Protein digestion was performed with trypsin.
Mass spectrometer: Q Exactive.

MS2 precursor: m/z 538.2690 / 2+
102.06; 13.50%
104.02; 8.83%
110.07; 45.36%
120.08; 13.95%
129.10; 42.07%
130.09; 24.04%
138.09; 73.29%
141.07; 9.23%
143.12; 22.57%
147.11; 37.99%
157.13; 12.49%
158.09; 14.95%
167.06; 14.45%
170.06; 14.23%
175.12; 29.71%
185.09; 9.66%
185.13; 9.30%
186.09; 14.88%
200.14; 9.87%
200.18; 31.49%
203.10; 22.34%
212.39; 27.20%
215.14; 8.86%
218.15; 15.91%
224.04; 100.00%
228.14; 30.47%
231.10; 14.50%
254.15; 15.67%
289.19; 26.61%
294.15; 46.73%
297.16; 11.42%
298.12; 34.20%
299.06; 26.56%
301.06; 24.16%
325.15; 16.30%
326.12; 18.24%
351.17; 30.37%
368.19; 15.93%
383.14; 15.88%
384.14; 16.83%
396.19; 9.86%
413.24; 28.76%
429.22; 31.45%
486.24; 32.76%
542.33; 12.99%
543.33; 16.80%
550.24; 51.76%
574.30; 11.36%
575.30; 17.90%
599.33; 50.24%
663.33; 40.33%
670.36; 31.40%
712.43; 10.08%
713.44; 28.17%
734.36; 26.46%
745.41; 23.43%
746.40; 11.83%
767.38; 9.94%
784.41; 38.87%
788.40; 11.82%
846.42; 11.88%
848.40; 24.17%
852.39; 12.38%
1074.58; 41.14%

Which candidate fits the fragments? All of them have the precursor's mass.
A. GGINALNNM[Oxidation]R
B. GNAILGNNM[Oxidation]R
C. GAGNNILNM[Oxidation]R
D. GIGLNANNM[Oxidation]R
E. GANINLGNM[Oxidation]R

Candidate A, GGINALNNM[Oxidation]R. Matches (b and y ions) = 6 for A, 2 for B, 2 for C, 4 for D and 1 for E.

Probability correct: 0.99
Labelled peaks:
* 158.09 = y1-NH3
* 175.12 = y1
* 200.14 = a3
* 228.14 = b3
* 325.15 = b4-NH3
* 396.19 = b5-NH3
* 486.24 = y4-CH4SO
* 550.24 = y4
* 599.33 = y5-CH4SO
* 663.33 = y5
* 670.36 = y6-CH4SO
* 734.36 = y6
* 848.40 = y7